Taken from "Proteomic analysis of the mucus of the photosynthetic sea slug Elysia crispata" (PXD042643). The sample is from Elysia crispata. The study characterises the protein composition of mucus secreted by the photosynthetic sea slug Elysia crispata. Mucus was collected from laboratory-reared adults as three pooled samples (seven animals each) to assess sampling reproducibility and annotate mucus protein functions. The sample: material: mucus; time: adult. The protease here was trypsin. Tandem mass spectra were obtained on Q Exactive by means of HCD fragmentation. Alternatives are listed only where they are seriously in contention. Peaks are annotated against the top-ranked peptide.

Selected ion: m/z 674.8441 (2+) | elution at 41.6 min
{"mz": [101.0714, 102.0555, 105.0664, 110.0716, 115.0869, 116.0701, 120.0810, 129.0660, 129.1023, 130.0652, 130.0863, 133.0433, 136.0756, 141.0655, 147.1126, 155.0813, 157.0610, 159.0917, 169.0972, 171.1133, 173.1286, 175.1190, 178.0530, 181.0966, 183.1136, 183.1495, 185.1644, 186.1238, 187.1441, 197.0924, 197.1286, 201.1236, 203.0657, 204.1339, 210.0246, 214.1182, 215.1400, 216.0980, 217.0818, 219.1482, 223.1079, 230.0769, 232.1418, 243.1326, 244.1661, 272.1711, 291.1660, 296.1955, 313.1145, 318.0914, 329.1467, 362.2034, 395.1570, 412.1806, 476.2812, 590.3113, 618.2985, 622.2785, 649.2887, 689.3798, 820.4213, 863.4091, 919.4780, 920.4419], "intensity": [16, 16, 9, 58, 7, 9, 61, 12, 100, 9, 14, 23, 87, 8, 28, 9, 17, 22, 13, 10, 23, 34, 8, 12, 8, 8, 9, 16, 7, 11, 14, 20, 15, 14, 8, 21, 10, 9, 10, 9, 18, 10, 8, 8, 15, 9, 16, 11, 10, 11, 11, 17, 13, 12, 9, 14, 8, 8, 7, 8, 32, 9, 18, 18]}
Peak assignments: 129.1023 y1-H2O, 130.0863 y1-NH3, 147.1126 y1, 186.1238 a2, 197.0924 b2-NH3, 204.1339 y2, 214.1182 b2, 216.0980 int ASG, 291.1660 y3, 329.1467 b3, 362.2034 y4, 412.1806 b4-H2O, 590.3113 y6, 689.3798 y7, 820.4213 y8
Possible peptides:
- VNDTVMVDIASGK (prob. 99%)
Modifications: none; Formula: C56H97N15O21S; Precursor mass error: +2.4 ppm; Bond coverage: 9 of 12; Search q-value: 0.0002; Species: Elysia crispata; Observed mass: 1347.674 Da